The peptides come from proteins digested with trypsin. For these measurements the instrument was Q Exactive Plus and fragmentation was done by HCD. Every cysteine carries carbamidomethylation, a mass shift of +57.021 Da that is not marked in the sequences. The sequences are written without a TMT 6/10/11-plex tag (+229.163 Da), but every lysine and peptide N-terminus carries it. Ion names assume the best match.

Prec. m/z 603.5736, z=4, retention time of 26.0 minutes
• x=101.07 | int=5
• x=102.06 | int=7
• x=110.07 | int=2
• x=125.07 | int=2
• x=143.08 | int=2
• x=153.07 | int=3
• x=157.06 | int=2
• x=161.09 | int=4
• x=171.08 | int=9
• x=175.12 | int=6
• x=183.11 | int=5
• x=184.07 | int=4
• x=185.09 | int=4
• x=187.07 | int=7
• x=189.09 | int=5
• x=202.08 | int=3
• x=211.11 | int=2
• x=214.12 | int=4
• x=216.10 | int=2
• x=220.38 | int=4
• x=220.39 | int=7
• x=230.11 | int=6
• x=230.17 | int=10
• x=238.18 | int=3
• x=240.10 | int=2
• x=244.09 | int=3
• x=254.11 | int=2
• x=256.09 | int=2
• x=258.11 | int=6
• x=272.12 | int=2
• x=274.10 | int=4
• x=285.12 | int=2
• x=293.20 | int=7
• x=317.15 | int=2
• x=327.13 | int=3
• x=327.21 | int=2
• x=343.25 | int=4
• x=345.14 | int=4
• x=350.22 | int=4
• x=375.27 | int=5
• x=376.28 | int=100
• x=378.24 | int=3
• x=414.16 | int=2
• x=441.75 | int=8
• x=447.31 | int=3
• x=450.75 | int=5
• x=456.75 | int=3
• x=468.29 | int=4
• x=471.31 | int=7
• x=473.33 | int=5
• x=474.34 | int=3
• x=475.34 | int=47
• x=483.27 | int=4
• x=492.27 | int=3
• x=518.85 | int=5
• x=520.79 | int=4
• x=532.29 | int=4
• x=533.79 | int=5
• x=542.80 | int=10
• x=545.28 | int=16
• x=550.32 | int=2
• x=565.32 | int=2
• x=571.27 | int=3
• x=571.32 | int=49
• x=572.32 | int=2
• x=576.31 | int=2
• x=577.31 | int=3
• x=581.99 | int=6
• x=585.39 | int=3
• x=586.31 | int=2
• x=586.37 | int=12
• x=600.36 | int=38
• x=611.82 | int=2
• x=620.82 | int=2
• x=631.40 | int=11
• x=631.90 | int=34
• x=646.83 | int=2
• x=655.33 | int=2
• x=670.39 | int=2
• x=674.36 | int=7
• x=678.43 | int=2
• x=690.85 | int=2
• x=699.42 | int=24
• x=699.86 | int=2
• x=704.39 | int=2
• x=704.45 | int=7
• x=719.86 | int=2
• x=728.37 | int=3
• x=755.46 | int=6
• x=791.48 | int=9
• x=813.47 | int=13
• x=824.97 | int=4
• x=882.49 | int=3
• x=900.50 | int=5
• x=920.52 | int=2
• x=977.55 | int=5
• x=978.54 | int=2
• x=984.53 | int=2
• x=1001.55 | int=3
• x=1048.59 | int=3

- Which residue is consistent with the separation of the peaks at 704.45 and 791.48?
  gap=87.03; residue=serine (S); residue mass=87.03

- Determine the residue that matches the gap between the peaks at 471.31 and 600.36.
  Difference 129.05, in line with glutamate (E) (residue mass 129.04).

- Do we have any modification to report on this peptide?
  Modifications to report: none.

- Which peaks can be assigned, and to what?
  376.28: y1 +K
475.34: y2 +V
238.18: y2^2+
704.45: y4 +TQ
791.48: y5 +S
920.52: y6 +E
977.55: y7 +G
1048.59: y8 +A
343.25: b1 +L
471.31: b3 +GA
600.36: b4 +E
699.42: b5 +V
813.47: b6 +N
900.50: b7 +S
1001.55: b8 +T
585.39: y3-H2O
646.83: y11-NH3^2+
882.49: b7-H2O
161.09: ST-CO internal
171.08: ST-H2O internal
184.07: NS-H2O internal
187.07: GE internal
189.09: ST internal
202.08: NS internal
214.12: VN internal
216.10: SAG internal
230.11: TQ internal
240.10: GAE-H2O internal
256.09: GES-H2O internal
258.11: GAE internal
274.10: GES internal
317.15: STQ internal
345.14: SAGE internal
101.07: immonium Q
102.06: immonium E
230.17: whole tag

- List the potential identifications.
  LGAEVNSTTSSSAGESTQVK
Estimated probability: 99%
Alternatives: none